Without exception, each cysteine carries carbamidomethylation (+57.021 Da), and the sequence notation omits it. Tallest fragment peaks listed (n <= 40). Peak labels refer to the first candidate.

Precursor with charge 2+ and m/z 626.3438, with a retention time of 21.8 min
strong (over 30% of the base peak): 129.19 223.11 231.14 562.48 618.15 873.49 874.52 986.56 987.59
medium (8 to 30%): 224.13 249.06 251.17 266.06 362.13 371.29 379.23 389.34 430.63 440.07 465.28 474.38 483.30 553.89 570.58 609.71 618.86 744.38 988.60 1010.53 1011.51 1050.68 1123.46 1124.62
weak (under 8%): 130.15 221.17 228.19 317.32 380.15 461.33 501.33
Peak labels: 317.32 [y3], 501.33 [y5], 251.17 [y5²⁺], 744.38 [y7], 873.49 [y8], 986.56 [y9], 1123.46 [y10], 562.48 [y10²⁺], 266.06 [b2], 379.23 [b3], 228.19 [y2-H2O], 371.29 [y4-NH3], 483.30 [y5-H2O], 249.06 [b2-NH3], 362.13 [b3-NH3], 618.15 [precursor-NH3²⁺], 874.52 [y8 iso1], 987.59 [y9 iso1], 1124.62 [y10 iso1]
First choice: KHLEENLAAAR
Reliability: 99%
Molecular formula: C53H90N18O17; Observed mass: 1250.673 Da; Order not shown by the fragments: E5-N6, L7-A8, A9-R11

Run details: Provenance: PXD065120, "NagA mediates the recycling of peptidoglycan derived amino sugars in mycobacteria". Species sampled: Mycolicibacterium smegmatis. Sample conditions: material: whole cells; medium: Middlebrook 7H9; time: mid-exponential phase (OD600 0.8); genotype: nagA deletion mutant. Digestion of the proteins employed trypsin. Note that the instrument was Orbitrap Fusion. Low-resolution MS/MS; allow 0.5 m/z on fragment masses.